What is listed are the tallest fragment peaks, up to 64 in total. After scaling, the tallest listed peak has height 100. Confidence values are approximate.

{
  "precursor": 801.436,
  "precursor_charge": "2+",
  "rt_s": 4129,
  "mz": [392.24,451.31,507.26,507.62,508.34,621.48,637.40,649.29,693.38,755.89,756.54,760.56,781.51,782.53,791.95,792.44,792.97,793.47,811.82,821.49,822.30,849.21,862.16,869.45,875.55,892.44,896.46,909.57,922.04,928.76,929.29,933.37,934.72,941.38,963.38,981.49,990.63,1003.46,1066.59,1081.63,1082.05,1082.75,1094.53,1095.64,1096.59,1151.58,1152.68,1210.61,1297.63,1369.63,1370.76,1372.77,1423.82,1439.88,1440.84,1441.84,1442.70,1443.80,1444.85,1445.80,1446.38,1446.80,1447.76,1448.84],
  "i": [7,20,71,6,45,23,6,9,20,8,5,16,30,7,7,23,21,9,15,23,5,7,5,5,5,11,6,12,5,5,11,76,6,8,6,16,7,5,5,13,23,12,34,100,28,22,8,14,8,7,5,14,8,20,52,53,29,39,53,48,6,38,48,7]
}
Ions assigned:
* 451.31 = y1
* 621.48 = y3
* 781.51 = y4
* 909.57 = y5
* 1095.64 = y6
* 1210.61 = y7
* 392.24 = b1
* 507.26 = b2
* 693.38 = b3
* 821.49 = b4
* 981.49 = b5
* 1094.53 = b6
* 1151.58 = b7
* 892.44 = y5-NH3
* 963.38 = b5-H2O
* 1066.59 = a6
* 792.44 = parent-H2O²⁺
* 782.53 = y4+i
* 822.30 = b4+i
* 1096.59 = y6+i
* 1152.68 = b7+i
Match: [TMTpro]-SDWQC[Carbamidomethyl]LGK[TMTpro]
Estimated confidence: firm
Elemental formula: C58[13C]14H114N14[15N]4O20S
Calculated mass: 1600.8529 Da
Cleavages seen: 7 of 7
Termini: one end was not made by the enzyme

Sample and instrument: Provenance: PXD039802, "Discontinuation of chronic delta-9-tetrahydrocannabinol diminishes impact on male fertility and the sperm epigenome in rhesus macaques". The sample is from Macaca mulatta. Sample conditions: run type: fraction series; material: seminal fluid; mixed conditions: pre-THC, moderate THC, heavy THC and post-discontinuation samples plus pooled reference. For digestion, trypsin was used. MS/MS acquired on Orbitrap Fusion. Fragment masses are of low resolution, good to about 0.5 m/z.